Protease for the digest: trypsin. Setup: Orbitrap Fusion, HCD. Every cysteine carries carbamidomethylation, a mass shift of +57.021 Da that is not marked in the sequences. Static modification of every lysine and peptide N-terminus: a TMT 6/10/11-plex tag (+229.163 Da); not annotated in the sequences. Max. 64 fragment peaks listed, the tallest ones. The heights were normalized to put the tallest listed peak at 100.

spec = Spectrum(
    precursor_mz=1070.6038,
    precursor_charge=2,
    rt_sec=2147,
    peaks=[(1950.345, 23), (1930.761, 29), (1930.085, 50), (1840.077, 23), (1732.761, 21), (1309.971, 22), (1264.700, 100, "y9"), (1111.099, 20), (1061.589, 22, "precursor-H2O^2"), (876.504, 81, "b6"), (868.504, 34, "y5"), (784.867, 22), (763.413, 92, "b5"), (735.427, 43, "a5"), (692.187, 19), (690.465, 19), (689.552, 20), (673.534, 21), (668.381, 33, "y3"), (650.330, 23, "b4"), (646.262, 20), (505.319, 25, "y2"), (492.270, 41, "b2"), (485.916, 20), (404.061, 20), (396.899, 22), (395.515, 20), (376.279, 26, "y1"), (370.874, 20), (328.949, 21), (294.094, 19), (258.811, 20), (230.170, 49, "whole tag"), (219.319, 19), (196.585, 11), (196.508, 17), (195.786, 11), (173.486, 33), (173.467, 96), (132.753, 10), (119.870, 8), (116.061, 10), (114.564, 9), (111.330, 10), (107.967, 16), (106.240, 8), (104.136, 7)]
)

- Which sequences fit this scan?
  FDTGLIPEAVSLYEK (firm)

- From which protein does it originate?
  Intraflagellar transport protein component IFT52 (Q944U2), residues 307 to 321; it is shared, with other genes numbering 1.

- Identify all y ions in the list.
  y1, y2, y3, y5 and y9.

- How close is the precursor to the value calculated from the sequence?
  Theoretical m/z = 1070.6007, thus error = +2.9 ppm.

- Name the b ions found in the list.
  b2, b4, b5 and b6.